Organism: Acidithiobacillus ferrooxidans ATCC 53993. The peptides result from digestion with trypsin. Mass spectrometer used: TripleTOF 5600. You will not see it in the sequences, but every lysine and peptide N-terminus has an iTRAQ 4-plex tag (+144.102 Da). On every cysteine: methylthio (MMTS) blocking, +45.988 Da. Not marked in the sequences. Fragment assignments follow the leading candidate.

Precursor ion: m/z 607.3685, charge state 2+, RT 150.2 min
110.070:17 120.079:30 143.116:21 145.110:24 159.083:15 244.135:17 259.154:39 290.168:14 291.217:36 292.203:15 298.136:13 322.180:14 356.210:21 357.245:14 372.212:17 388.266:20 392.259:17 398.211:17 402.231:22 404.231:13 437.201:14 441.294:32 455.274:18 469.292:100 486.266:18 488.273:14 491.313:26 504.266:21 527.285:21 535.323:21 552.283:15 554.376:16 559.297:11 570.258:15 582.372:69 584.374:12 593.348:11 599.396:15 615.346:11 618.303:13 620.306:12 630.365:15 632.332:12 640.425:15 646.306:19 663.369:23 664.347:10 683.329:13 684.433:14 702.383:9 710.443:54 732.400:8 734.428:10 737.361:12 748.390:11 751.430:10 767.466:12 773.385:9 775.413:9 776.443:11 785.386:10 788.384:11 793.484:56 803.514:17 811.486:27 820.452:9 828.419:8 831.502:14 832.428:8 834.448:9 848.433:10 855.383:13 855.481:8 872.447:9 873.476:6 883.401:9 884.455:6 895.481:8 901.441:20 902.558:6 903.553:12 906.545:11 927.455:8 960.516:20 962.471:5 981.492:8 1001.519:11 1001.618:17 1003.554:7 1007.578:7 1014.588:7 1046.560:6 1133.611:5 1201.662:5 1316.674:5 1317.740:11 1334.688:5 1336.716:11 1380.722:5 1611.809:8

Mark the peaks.
tag ion	145.110
b1	259.154
y3	290.168
b2	356.210
a3	441.294
b3	469.292
b4	582.372
y6-17	615.346
b5	710.443
b6-18	793.484
b6	811.486
b7-18	906.545

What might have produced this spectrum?
NPLLQTLTGI
Est. probability: 0.99

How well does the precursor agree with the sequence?
From the calculated m/z, 607.3673, an error of +2.0 ppm follows.

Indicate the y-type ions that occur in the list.
y3.

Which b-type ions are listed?
b1, b2, b3, b4, b5 and b6.

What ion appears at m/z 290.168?
The peak at m/z 290.168 comes from y3, that is, the last 3 residues (TGI), charge 1+.